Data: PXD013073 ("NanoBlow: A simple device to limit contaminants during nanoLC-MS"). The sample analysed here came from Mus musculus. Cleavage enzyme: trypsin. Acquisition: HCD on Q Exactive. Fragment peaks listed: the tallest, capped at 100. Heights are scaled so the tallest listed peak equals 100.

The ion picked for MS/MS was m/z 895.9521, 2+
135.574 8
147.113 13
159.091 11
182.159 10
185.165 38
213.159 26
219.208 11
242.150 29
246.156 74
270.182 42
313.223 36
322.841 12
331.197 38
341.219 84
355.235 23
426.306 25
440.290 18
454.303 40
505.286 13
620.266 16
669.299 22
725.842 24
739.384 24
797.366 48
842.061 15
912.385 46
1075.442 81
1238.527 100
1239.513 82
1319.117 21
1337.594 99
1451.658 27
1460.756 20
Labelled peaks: y2 +AR 246.156, y7 797.366, y8 +D 912.385, y9 +Y 1075.442, y10 +Y 1238.527, y11 +V 1337.594, y11^2+ 669.299, y12^2+ +I 725.842, b2 +LV 213.159, b3 +G 270.182, b4 +A 341.219, b5 +I 454.303, a2 185.165, a4 313.223, a5 426.306, internal GAI 242.150
Proposed peptide: LVGAIVYYDGQHNDAR - confident, 99%
PTMs: none; Molecular formula: C79H119N23O25; Calculated mass: 1789.8747 Da; Explained intensity: 69%; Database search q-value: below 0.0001; Source protein: Glycerol-3-phosphate dehydrogenase, mitochondrial (Gpd2, Q64521); Species: Mus musculus; Neutral mass: 1789.890 Da; Order not shown by the fragments: L1-V2, G10-D14, A15-R16